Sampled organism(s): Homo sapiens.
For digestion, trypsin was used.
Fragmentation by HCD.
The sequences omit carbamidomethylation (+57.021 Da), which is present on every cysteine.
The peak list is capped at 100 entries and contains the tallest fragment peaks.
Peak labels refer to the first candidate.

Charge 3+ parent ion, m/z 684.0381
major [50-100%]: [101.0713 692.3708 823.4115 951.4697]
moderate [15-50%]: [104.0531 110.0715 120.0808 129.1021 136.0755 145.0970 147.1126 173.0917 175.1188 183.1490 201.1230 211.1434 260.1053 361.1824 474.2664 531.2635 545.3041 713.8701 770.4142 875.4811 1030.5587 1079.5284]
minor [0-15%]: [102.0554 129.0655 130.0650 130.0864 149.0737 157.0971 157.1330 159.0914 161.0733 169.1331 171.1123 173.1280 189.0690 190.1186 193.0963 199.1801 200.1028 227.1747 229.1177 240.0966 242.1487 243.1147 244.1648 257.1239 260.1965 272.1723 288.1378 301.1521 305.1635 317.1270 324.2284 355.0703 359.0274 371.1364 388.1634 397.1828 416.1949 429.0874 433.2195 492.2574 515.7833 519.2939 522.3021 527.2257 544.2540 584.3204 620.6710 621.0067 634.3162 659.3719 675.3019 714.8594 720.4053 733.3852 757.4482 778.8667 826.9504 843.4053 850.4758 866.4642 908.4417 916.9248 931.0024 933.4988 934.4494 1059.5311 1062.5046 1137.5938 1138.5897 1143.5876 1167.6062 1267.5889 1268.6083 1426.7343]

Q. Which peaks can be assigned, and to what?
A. y1+ +K = 147.1126, y2+ +L = 260.1965, y4+ +CV = 519.2939, y5+ +D = 634.3162, y6+ +V = 733.3852, y8+ +SI = 933.4988, y9+ +P = 1030.5587, y9++ = 515.7833, y10+ +H = 1167.6062, y10++ = 584.3204, y13+ +GTT = 1426.7343, y13++ = 713.8701, y14++ +I = 770.4142, y15++ +I = 826.9504, y16++ +P = 875.4811, b2+ +TA = 173.0917, b3+ +Q = 301.1521, y1-H2O+ = 129.1021, y1-NH3+ = 130.0864, y17-NH3++ = 931.0024, b9-NH3+ = 866.4642, a2+ = 145.0970, internal PII = 324.2284, internal GTTH = 397.1828, Q immonium = 101.0713, H immonium = 110.0715

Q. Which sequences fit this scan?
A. TAQPIIGTTHPSIVDCVLK, probability 0.99

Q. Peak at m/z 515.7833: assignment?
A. Ion: y9++. m/z: 515.7833. Corresponds to the last 9 residues (PSIVDCVLK), charge 2+.

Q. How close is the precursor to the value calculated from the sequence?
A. The expected m/z is 684.0382, making the error -0.2 ppm.